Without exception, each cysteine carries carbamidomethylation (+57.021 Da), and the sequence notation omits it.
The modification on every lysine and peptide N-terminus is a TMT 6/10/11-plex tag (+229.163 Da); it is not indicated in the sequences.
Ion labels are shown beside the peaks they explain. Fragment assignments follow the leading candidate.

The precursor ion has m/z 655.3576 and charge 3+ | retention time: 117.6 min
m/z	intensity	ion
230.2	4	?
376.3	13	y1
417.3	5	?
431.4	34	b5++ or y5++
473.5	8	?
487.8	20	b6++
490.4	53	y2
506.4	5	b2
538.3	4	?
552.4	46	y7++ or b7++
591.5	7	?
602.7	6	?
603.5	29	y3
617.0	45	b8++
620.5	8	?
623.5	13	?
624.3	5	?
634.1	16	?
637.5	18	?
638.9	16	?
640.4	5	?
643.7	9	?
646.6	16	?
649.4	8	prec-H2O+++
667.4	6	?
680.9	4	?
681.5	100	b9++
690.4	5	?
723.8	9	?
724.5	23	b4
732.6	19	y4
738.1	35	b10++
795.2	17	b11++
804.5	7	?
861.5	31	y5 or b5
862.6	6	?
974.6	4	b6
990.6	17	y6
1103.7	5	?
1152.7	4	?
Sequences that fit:
1) LYSMHLEEEINK [almost certain, 99%]
Elemental formula: C82[13C]8H144N18[15N]2O26S; Monoisotopic mass: 1963.0490 Da; Precursor error: +1.0 ppm; Matched intensity: 73%; From protein: Peptide chain release factor 1-like, mitochondrial (MTRF1L, Q9UGC7); Residues: 295-306; Observed mass: 1963.051 Da; Residues the ladder does not order: L1-Y2, S3-M4, H5-L6

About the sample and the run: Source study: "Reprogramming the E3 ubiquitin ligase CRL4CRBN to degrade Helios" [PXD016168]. Taxonomy: Homo sapiens. For digestion, trypsin was used. The instrument was Orbitrap Fusion Lumos, and the fragmentation method was CID. Fragment tolerance: 0.5 m/z.